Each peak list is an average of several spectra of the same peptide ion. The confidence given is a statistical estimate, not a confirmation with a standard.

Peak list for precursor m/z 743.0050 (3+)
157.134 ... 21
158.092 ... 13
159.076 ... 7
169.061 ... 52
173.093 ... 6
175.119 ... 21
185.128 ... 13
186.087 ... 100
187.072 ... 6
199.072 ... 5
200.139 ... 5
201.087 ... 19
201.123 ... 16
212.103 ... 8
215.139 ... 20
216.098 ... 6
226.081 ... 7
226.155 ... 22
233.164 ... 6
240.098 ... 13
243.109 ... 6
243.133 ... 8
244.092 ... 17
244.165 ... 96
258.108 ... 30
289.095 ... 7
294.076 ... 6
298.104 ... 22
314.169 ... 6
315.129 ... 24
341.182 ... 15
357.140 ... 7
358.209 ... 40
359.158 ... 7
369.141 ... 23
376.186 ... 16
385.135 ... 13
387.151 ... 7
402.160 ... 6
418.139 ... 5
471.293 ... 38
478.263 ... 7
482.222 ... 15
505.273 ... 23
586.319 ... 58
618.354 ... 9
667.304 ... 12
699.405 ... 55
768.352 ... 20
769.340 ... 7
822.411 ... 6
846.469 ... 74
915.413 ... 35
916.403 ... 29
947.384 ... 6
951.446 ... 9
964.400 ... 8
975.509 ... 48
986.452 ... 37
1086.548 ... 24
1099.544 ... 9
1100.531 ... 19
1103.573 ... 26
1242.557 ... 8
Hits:
1. ANESAKDM[+15.9949]TC[+57.0215]QEFIDLNPK: near certain
Modified residues: oxidation on M8 and carbamidomethylation on C10; Protein: Acid stress chaperone HdeB (hdeB, P0AET2); Organism: Escherichia coli
Peak annotations:
ion	m/z
y2	244.165
y3	358.209
y4	471.293
y5	586.319
y6	699.405
y7	846.469
y8	975.509
y9	1103.573
b2	186.087
b3	315.129
b4	402.160
b9	964.400
y2-H2O	226.155
y3-NH3	341.182
y9-NH3	1086.548
b2-NH3	169.061
b3-NH3	298.104
b4-NH3	385.135
b9-NH3	947.384
a2	158.092
internal SA	159.076
internal AK	200.139
internal NP	212.103
internal NE-CO	216.098
internal NE-H2O	226.081
internal QE-H2O	240.098
internal NE	244.092
internal QE	258.108
internal C[+57.0215]Q	289.095
internal FID	376.186
internal C[+57.0215]QE	418.139

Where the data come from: The material is from Escherichia coli. The technique used to fragment the peptides was HCD.